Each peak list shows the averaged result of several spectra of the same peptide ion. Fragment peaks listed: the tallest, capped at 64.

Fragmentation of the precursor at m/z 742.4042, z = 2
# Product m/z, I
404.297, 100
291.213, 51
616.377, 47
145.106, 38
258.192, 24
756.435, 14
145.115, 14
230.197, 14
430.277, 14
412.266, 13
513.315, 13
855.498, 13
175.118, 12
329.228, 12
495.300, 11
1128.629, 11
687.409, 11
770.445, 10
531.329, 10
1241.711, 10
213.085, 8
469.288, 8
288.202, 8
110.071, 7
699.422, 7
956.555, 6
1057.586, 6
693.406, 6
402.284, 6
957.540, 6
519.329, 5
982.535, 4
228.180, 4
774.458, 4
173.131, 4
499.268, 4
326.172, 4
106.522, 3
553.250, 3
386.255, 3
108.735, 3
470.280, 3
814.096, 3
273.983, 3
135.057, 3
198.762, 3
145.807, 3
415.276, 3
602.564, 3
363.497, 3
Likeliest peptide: (itraq4)-LATTVS(ph)APDLK(itraq4)
Estimated confidence: almost certain, 99%
Could also be: none
Modified residues: an iTRAQ 4-plex tag on the N-terminus, phosphorylation on S6 and an iTRAQ 4-plex tag on K11; Bond coverage: 9 of 10; Protein's organism: Mus musculus; Order not shown by the fragments: V5-S6
Explained peaks: {"y2": 404.297, "y1": 291.213, "y4": 616.377, "whole tag": 145.106, "b1": 258.192, "y6-98": 756.435, "a1": 230.197, "b3": 430.277, "b3-18": 412.266, "b4-18": 513.315, "y7-98": 855.498, "b2": 329.228, "y10-98": 1128.629, "y5": 687.409, "b7-98": 770.445, "b4": 531.329, "int. PD": 213.085, "b6-98": 699.422, "y8-98": 956.555, "y9-98": 1057.586, "prec-98^2": 693.406, "a3": 402.284, "y3": 519.329, "b9-98": 982.535, "int. PDL": 326.172}

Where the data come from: The sample under study is from Mus musculus. Fragmentation technique: HCD.